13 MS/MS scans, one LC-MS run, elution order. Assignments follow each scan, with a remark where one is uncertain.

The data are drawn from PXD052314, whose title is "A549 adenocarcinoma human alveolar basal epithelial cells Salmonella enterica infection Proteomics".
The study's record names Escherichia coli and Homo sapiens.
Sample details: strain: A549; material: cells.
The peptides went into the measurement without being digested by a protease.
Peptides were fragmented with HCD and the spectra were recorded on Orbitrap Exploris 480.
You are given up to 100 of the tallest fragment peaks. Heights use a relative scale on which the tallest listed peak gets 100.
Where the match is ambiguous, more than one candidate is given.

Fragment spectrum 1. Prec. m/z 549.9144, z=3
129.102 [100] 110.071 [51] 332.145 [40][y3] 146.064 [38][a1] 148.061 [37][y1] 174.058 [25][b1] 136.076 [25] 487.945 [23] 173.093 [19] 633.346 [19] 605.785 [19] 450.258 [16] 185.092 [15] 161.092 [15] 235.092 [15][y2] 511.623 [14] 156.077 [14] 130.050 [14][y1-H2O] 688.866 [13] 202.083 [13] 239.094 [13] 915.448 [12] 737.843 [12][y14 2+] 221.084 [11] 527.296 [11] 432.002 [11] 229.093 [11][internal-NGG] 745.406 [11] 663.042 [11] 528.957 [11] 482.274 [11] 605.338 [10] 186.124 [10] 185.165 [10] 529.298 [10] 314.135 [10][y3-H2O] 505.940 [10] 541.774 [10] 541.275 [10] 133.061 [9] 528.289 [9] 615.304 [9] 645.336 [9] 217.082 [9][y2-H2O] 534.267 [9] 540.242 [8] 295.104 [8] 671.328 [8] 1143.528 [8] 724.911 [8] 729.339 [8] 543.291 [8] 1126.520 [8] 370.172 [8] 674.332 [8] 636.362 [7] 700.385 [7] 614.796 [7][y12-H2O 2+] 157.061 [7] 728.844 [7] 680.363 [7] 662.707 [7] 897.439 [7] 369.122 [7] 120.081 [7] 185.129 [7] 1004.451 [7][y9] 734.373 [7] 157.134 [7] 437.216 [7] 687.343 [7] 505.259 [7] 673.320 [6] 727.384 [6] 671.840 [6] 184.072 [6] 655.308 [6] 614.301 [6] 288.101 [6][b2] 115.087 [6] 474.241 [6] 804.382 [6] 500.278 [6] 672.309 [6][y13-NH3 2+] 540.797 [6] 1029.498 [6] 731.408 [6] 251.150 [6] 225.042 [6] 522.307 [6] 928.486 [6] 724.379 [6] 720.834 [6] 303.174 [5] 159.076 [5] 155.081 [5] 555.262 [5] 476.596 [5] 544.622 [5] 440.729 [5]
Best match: [Acetyl]-MNNGGKAEKENTPSE
Conf.: secure, 99%
Could also be: none
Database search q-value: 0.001; Source protein: RNA-binding protein with multiple splicing (RBPMS, Q93062); Order not shown by the fragments: N3-K6, A7-T12

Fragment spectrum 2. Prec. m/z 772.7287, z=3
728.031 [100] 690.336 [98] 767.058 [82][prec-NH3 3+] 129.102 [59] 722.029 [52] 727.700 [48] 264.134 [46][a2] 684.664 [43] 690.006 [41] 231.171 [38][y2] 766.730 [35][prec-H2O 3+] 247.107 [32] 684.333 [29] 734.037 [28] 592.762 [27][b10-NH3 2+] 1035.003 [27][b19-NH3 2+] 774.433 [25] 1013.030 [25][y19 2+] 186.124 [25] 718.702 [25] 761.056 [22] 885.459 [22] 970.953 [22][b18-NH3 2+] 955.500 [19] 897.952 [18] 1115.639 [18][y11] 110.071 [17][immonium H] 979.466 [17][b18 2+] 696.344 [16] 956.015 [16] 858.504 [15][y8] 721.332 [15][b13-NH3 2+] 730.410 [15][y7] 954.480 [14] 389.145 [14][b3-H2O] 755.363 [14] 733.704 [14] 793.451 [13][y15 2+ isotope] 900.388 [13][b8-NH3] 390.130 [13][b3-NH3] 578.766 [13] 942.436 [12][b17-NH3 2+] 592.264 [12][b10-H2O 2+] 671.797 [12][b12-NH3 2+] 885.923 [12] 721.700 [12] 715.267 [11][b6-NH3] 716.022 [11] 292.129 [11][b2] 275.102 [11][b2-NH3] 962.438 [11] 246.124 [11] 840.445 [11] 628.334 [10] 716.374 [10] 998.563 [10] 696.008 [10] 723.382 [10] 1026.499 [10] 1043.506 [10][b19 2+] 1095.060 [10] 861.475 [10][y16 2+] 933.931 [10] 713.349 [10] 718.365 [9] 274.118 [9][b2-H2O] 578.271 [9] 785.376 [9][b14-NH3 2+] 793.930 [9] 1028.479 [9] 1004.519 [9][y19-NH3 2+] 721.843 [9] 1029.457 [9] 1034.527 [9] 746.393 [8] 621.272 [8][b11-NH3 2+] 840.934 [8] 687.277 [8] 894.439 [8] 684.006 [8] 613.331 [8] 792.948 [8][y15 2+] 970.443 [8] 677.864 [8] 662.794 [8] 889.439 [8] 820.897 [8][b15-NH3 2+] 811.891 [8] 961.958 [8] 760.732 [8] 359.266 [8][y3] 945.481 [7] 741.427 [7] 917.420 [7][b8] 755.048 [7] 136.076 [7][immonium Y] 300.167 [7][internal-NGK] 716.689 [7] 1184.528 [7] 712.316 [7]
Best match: QYDSTHGKFHGTVKAENGKLV
Conf.: secure, 99%
Could also be: none
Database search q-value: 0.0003; Source protein: Glyceraldehyde-3-phosphate dehydrogenase (GAPDH, P04406); Order not shown by the fragments: Q1-Y2, D3-T5, G7-K8, F9-H10, G11-V13, A15-G18, L20-V21

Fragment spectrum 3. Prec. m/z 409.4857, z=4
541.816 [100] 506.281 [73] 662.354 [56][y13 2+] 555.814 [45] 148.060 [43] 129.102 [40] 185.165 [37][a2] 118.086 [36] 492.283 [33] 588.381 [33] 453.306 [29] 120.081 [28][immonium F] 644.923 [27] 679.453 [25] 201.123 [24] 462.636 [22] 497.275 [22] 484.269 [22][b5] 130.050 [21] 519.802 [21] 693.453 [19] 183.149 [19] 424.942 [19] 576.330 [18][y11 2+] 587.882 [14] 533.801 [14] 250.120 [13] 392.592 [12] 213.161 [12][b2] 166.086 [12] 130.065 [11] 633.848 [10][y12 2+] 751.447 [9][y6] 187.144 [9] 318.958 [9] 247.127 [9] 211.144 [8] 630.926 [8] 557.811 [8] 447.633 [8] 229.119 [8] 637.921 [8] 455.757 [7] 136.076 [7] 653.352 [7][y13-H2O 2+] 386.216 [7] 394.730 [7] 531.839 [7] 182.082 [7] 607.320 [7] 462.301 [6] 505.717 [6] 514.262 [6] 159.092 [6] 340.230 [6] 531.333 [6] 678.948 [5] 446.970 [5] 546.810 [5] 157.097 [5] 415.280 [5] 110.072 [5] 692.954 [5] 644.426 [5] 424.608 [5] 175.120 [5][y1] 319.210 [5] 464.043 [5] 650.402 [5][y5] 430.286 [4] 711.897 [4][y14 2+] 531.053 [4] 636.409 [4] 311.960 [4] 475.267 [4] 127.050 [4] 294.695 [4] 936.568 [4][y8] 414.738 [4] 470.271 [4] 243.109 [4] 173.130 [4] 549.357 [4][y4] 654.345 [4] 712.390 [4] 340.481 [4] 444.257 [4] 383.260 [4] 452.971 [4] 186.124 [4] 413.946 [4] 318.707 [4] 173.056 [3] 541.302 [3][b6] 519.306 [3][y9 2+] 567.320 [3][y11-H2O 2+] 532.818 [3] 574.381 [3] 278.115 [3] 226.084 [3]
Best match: VLVGDGGTGKTTFVKR
Conf.: secure, 99%
Could also be: none
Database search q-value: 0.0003; Source protein: GTP-binding nuclear protein Ran (RAN, P62826); Order not shown by the fragments: V1-L2, G9-K10, F13-K15

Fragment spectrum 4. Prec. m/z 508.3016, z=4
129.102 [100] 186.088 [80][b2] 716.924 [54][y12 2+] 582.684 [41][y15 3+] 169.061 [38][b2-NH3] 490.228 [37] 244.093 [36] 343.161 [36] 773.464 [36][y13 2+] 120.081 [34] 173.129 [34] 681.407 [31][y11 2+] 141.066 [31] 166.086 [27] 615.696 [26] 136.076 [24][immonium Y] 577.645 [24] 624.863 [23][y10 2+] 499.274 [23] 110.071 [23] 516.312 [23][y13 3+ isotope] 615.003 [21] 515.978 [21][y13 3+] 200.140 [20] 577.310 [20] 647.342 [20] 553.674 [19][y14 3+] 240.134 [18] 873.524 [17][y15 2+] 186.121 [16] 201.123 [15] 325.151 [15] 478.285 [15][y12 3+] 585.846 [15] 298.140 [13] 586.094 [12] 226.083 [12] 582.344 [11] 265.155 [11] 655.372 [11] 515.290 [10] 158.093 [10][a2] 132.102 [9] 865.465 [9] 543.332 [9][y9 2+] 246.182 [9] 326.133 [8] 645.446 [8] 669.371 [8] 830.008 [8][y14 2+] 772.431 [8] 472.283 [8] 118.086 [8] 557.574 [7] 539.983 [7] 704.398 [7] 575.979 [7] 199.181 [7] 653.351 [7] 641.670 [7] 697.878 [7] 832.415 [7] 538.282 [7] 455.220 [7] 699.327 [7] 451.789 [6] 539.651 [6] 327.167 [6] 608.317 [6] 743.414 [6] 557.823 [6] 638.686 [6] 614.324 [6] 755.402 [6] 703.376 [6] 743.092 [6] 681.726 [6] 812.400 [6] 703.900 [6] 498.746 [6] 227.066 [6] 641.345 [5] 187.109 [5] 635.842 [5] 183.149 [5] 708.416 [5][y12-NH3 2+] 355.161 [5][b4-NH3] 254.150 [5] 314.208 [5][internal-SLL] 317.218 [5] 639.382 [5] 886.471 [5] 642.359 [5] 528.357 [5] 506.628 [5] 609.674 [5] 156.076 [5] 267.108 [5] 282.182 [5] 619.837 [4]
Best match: ANVSLLALYKGKKERPRS
Conf.: secure, 99%
Could also be: none
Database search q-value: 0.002; Source protein: Small ribosomal subunit protein uS12 (RPS23, P62266); Order not shown by the fragments: A1-N2, K10-S18

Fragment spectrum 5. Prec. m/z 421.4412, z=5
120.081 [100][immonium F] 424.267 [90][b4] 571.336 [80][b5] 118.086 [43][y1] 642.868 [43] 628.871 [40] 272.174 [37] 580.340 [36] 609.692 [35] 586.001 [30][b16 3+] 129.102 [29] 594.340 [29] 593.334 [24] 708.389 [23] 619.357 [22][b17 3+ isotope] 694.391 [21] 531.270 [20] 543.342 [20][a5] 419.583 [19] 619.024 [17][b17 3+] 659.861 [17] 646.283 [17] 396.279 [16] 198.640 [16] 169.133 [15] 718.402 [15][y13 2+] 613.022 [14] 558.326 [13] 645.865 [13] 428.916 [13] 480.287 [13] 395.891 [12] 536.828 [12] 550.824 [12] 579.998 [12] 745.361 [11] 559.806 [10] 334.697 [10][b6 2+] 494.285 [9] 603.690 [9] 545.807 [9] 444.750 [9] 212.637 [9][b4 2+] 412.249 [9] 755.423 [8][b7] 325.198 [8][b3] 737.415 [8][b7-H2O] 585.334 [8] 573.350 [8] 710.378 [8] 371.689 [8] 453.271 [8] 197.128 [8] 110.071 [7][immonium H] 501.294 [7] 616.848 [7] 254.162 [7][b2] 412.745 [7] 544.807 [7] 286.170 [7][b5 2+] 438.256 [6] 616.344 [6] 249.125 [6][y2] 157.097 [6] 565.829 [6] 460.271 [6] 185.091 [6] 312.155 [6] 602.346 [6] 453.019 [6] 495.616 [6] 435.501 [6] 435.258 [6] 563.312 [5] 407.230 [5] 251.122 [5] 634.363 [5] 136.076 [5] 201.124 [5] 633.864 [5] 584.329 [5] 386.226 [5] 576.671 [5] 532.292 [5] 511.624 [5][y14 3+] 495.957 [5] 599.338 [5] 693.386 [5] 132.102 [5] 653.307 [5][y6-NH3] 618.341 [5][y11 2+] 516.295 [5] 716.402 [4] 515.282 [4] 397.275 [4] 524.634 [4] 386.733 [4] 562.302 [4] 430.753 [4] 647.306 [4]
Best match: PRAVFPSIVGRPRHQGVMV
Conf.: secure, 99%
Could also be: none
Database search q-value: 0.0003; Order not shown by the fragments: P1-R2, V9-G16

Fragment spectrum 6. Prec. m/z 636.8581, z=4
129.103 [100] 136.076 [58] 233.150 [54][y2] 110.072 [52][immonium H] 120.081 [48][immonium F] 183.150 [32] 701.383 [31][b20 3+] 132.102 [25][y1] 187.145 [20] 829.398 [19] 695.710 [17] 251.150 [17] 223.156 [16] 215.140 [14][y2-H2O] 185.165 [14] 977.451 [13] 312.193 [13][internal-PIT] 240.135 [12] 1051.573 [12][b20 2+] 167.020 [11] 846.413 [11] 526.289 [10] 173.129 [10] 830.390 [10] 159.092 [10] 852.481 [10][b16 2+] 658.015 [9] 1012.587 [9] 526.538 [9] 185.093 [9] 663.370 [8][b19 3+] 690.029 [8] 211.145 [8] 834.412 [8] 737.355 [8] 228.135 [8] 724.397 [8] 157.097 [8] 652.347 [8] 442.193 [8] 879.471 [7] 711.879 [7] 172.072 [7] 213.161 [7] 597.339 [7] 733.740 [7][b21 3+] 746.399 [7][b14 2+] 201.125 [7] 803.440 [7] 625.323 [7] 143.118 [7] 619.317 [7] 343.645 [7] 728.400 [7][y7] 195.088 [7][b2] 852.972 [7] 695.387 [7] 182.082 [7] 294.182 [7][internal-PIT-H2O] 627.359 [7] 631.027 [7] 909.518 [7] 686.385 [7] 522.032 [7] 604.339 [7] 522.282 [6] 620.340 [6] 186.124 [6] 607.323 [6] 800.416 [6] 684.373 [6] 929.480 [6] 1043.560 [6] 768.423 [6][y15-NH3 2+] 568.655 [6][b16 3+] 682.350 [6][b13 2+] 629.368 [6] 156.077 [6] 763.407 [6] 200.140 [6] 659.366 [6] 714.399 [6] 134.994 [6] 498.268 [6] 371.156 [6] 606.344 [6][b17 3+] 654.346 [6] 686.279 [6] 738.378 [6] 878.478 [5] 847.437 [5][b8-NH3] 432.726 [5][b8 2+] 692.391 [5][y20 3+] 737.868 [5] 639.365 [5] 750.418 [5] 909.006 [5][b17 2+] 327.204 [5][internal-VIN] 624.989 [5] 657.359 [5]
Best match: HGKFHGTVKAENGKLVINGNPITI
Conf.: secure, 99%
Could also be: none
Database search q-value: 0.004; Source protein: Glyceraldehyde-3-phosphate dehydrogenase (GAPDH, P04406); Order not shown by the fragments: H1-G2, K3-F4, H5-V8, K9-G13, L15-V16, N18-G19
Another precursor seems to contribute: PSADAPM[Oxidation]FVMGVNHEKY/3 at m/z 636.96, with 182.082 (y1); 185.093 (b2); 371.156 (b4); 442.193 (b5); 846.413 (y7); 977.451 (y8)

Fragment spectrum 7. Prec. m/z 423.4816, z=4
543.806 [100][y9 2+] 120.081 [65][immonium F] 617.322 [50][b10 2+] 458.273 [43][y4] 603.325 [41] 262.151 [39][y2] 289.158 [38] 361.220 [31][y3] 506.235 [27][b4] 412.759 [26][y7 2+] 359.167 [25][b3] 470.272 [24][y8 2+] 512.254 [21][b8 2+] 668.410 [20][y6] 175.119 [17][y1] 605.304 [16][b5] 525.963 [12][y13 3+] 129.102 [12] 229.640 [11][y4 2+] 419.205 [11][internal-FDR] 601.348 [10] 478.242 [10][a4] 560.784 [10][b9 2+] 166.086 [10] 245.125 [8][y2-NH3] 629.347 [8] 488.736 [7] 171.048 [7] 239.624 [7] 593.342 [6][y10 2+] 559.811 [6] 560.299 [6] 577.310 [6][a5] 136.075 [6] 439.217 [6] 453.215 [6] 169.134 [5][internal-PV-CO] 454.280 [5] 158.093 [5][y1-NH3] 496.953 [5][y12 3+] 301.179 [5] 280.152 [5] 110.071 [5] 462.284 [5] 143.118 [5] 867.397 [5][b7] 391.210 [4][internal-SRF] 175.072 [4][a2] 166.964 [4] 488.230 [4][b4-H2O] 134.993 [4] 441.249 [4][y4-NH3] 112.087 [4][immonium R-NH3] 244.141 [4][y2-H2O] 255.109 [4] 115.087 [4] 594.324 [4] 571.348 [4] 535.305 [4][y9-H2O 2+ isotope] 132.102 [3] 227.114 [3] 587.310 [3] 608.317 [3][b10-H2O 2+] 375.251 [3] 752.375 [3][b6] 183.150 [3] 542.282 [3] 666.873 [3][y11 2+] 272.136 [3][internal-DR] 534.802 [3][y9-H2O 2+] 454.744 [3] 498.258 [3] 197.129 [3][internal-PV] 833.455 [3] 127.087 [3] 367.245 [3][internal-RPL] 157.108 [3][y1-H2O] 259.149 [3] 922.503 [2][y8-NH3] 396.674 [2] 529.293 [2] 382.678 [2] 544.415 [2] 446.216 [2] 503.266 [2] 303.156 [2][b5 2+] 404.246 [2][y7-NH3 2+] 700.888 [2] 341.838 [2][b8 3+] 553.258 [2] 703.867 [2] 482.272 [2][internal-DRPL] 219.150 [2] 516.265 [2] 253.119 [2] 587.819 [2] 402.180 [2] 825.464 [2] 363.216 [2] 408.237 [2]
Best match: DSRFVFDRPLPVSR
Conf.: secure, 99%
Could also be: none
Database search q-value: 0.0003; Source protein: Proteasome subunit alpha type-1 (PSMA1, P25786); Order not shown by the fragments: none

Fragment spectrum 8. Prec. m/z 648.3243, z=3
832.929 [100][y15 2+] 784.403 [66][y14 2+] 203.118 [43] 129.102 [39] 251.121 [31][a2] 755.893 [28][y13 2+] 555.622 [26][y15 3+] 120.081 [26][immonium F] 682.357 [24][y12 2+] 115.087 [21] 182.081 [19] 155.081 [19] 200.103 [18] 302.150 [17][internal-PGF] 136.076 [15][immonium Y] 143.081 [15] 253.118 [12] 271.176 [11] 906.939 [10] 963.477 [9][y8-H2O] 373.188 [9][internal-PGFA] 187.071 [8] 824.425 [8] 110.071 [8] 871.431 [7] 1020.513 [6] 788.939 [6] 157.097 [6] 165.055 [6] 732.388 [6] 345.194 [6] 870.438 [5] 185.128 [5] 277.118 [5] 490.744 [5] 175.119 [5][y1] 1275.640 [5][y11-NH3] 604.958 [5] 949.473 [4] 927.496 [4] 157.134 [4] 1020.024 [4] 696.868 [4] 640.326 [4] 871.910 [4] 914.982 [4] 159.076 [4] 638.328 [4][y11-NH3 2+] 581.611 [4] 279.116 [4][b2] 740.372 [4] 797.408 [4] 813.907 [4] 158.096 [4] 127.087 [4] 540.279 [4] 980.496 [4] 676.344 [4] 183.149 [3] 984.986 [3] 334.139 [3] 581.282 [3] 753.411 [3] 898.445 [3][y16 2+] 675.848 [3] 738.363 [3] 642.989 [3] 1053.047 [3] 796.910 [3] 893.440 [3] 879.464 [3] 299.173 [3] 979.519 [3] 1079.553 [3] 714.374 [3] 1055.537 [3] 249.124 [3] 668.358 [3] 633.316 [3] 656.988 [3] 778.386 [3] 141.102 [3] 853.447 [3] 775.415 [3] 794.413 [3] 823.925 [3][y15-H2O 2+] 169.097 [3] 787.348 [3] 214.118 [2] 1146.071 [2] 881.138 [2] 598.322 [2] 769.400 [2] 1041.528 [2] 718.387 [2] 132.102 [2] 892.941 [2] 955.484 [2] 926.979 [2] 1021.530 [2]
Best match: FMPGFAPLTSRGSQQYR
Conf.: secure, 99%
Could also be: none
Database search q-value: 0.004; Order not shown by the fragments: A6-Y16

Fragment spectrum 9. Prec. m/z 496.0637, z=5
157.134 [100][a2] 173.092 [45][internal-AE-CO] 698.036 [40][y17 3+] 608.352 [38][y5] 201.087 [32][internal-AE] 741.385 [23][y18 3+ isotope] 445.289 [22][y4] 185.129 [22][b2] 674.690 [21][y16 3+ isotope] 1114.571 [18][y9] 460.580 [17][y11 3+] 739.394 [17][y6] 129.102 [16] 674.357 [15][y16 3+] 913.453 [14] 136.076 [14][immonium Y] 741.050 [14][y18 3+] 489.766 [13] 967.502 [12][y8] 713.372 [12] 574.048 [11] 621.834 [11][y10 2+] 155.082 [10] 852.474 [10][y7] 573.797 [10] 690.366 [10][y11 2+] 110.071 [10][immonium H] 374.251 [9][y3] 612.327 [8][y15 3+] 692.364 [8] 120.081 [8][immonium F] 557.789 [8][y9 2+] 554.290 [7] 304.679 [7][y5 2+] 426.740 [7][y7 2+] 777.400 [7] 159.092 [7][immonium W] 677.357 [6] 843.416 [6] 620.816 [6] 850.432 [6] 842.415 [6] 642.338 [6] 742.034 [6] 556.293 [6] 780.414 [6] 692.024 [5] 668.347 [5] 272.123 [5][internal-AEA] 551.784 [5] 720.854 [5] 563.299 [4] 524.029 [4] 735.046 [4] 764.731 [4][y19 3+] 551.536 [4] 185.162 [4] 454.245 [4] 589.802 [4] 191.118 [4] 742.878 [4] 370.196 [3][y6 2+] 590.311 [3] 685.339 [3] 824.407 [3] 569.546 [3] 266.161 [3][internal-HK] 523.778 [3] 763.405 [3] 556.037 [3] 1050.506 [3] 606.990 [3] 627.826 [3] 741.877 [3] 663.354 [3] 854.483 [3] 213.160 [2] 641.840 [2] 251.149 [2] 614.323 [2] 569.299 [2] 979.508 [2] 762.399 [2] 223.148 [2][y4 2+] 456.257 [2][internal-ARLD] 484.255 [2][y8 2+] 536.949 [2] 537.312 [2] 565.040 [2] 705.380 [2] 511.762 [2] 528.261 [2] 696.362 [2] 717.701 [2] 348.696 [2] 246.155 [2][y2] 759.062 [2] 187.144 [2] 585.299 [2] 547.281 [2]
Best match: AIAEAWARLDHKFDLMYAKRA
Conf.: secure, 99%
Could also be: none
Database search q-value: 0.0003; Order not shown by the fragments: A1-I2, A7-D10, R20-A21

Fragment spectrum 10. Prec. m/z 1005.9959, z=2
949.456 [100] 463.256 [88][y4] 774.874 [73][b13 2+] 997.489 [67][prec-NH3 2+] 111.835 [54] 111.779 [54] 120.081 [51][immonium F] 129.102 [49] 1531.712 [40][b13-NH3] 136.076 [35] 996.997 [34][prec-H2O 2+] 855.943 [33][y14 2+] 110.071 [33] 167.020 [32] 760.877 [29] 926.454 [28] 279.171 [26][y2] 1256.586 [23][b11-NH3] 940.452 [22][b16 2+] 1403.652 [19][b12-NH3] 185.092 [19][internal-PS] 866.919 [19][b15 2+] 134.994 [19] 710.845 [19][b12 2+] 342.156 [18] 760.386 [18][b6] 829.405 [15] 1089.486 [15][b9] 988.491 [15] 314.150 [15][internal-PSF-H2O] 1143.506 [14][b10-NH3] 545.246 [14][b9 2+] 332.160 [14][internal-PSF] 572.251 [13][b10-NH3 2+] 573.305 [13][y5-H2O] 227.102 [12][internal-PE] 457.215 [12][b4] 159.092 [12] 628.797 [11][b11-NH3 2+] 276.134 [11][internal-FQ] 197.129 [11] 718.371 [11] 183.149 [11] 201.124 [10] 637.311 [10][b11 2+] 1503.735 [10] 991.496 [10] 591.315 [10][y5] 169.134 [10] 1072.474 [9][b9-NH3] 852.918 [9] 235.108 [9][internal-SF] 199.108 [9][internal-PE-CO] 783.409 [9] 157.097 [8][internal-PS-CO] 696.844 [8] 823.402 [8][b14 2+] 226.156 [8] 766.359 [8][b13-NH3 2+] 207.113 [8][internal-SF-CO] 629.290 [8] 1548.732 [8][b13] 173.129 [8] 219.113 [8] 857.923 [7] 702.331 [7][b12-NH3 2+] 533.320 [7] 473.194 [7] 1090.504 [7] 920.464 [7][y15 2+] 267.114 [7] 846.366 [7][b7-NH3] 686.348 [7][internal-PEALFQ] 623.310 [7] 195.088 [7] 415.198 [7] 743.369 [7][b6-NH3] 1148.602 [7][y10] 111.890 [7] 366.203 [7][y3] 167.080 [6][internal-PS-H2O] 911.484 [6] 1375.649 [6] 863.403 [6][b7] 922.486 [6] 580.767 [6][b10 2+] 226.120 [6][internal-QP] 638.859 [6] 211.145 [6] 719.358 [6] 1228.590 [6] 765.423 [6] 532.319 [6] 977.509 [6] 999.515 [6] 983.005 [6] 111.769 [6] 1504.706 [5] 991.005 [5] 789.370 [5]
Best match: GNERFRCPEALFQPSFL
Conf.: uncertain, 50%
Could also be: GNERFRCPEAIFQPSFL [uncertain, 50%]
I/L variants: identical fragment masses.

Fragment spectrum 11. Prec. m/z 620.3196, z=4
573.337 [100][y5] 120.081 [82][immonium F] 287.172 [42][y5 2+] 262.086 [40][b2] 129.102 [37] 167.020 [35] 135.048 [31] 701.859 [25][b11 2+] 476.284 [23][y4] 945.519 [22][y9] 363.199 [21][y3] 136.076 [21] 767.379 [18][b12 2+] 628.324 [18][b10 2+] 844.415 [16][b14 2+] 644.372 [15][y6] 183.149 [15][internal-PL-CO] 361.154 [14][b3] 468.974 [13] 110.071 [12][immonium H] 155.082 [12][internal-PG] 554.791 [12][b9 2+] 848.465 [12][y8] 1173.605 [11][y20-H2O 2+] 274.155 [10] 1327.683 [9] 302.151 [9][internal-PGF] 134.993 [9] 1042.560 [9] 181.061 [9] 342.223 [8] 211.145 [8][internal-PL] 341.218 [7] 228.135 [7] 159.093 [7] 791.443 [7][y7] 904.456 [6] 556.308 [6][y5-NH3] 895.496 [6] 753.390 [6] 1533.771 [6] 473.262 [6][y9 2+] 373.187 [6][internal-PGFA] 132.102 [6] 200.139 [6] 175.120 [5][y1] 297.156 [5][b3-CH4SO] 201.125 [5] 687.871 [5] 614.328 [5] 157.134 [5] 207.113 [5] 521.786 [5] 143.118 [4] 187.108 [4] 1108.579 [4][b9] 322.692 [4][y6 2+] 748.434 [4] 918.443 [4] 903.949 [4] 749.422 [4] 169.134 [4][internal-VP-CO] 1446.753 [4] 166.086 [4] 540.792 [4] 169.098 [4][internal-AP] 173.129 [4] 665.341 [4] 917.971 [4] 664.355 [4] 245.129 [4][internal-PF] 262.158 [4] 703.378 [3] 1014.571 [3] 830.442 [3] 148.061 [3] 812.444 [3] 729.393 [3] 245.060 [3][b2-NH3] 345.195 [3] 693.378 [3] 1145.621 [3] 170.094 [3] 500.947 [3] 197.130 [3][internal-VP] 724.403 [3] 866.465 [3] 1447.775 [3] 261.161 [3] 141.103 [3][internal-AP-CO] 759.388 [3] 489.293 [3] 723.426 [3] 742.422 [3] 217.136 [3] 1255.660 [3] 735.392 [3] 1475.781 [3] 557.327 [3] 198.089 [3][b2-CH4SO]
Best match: NM[Oxidation]VPFPRLHFFMPGFAPLTSR
Conf.: secure, 99%
Could also be: none
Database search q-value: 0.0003; Order not shown by the fragments: N1-M2, P4-H9, T19-S20

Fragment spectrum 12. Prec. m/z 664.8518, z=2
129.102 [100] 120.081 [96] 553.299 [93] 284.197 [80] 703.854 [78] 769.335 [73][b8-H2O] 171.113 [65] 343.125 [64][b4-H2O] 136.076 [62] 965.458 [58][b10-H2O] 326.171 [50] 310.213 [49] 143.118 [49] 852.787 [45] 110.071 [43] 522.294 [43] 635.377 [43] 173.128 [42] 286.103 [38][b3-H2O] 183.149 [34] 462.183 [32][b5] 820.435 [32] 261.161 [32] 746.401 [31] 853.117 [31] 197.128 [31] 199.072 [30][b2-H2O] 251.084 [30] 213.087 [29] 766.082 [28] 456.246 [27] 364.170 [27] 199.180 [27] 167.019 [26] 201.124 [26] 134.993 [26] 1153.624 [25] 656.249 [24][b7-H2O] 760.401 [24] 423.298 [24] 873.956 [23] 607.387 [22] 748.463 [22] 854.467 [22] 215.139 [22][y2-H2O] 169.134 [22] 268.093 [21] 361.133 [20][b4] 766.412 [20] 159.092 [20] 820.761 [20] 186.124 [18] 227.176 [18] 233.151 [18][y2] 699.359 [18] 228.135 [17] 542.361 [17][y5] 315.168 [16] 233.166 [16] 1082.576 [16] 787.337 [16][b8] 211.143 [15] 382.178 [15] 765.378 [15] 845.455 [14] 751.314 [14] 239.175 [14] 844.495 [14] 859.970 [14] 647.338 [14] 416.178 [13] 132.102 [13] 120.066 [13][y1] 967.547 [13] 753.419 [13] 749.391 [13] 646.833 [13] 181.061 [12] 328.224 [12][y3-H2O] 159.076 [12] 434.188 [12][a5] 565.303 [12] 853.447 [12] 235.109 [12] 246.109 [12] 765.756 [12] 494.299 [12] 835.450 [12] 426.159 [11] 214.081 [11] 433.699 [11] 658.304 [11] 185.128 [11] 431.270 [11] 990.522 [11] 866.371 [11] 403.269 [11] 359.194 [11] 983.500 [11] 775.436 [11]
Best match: [Acetyl]-SSSGTPDLPVLLT
Conf.: probable, 90%
Could also be: none
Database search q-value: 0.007; Source protein: Aldehyde dehydrogenase 1A1 (ALDH1A1, P00352); Order not shown by the fragments: S1-G4, P6-L8, P9-L11

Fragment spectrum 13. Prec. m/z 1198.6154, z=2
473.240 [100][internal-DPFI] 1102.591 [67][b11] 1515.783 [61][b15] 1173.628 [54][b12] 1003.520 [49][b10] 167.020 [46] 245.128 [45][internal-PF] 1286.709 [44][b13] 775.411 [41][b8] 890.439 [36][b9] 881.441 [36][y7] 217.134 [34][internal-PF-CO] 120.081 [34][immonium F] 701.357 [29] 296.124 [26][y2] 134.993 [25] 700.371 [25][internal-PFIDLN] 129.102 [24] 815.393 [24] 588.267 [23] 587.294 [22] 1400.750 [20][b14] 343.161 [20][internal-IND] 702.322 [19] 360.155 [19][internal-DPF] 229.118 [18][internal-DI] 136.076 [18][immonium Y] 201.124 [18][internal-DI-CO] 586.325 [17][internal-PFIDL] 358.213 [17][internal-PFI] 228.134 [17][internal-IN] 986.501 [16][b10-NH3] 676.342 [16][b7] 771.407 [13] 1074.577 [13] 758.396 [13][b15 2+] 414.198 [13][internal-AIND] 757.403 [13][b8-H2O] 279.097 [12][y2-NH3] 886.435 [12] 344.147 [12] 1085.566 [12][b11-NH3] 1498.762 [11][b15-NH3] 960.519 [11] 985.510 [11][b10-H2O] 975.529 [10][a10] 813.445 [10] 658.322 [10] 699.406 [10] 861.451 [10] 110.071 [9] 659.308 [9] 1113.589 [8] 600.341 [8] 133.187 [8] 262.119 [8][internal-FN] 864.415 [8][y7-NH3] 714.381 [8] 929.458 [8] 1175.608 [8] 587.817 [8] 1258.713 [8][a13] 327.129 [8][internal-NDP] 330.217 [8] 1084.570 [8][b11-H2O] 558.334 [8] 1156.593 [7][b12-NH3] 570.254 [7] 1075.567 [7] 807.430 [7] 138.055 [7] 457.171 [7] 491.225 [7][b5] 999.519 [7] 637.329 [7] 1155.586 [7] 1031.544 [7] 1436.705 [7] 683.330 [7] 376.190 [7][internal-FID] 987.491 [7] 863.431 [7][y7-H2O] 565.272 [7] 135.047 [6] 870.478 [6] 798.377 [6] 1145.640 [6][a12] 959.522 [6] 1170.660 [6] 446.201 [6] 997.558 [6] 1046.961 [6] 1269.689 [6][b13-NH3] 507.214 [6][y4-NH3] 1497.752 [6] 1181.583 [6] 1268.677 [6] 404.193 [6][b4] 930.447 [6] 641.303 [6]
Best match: AAFNSGKVDIVAINDPFIDLNY
Conf.: secure, 99%
Could also be: none
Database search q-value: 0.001; Source protein: Glyceraldehyde-3-phosphate dehydrogenase (GAPDH, P04406); Order not shown by the fragments: A1-N4, G6-K7, P16-L20, N21-Y22